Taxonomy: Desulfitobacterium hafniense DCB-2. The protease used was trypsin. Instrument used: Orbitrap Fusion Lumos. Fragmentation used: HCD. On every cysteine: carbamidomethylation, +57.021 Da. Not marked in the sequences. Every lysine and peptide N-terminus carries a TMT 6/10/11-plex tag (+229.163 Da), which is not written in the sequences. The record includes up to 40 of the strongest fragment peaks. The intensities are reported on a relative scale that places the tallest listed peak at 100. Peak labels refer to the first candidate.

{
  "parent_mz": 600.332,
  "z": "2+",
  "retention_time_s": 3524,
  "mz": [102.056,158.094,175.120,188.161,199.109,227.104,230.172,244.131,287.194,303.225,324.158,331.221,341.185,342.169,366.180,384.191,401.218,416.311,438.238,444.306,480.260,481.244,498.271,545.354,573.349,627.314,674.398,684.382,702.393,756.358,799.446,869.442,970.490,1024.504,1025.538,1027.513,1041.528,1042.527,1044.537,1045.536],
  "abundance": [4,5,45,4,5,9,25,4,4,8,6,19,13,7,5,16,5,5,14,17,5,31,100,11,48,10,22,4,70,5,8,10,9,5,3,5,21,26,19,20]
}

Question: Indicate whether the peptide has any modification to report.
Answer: None to report.

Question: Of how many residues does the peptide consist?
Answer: Peptide length = 8 residues.

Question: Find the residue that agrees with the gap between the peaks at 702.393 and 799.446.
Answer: The gap is 97.053, which matches proline (P), residue mass 97.053.

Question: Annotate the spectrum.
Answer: y1 = 175.120, y3 = 401.218, y4 = 498.271, y5 = 627.314, y6 = 756.358, y7 = 869.442, b1 = 331.221, b2 = 444.306, b3 = 573.349, b4 = 702.393, b5 = 799.446, b7 = 1025.538, y1-NH3 = 158.094, y3-NH3 = 384.191, y4-H2O = 480.260, y4-NH3 = 481.244, b4-H2O = 684.382, a1 = 303.225, a2 = 416.311, a3 = 545.354, a4 = 674.398, EP-CO internal = 199.109, EP internal = 227.104, EPP internal = 324.158, E immonium = 102.056, cleaved tag = 230.172

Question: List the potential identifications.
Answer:
- TLEEPPER - 0.99

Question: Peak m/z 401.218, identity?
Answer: The peak at m/z 401.218 comes from y3, that is, the last 3 residues (PER), charge 1+.